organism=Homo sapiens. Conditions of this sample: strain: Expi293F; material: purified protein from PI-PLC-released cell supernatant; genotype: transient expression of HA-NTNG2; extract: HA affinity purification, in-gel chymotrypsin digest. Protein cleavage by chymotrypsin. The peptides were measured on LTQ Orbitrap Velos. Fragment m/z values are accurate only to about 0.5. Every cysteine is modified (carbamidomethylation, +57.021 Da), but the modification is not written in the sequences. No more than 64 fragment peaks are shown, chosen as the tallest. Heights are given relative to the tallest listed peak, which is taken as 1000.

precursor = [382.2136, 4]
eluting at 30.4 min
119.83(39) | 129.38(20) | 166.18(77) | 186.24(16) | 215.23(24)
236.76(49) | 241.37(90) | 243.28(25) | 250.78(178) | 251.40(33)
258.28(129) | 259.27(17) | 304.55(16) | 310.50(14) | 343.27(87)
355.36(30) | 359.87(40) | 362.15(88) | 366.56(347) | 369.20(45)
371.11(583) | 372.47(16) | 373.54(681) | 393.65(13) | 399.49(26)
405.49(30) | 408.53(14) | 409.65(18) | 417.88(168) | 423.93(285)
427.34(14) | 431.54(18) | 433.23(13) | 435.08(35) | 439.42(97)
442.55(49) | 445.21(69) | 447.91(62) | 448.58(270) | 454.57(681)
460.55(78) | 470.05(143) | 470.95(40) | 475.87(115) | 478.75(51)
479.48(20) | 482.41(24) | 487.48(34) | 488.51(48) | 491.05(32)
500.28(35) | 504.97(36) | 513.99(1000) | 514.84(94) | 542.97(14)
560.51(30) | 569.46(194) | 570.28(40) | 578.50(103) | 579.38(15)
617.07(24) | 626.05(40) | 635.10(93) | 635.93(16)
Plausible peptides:
  TRLESAKGLKEFF - high, 99%
Theoretical neutral mass: 1524.8300 Da
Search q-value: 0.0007
Taxon: Homo sapiens
Precursor neutral mass: 1524.825 Da
Stretches of unproven order: S5-F12
Peaks accounted for: y1 at 166.18 | b4²⁺ at 250.78 | b2 at 258.28 | a3 or y9³⁺ at 343.27 | y6²⁺ or b3 at 371.11 | y11³⁺ at 423.93 | b12³⁺ at 454.57 | y12³⁺ at 475.87 | b4-H2O at 482.41 | b4 at 500.28 | y9²⁺ at 513.99 | b5-H2O or y10-H2O²⁺ at 569.46 | y10²⁺ at 578.50 | y11²⁺ at 635.10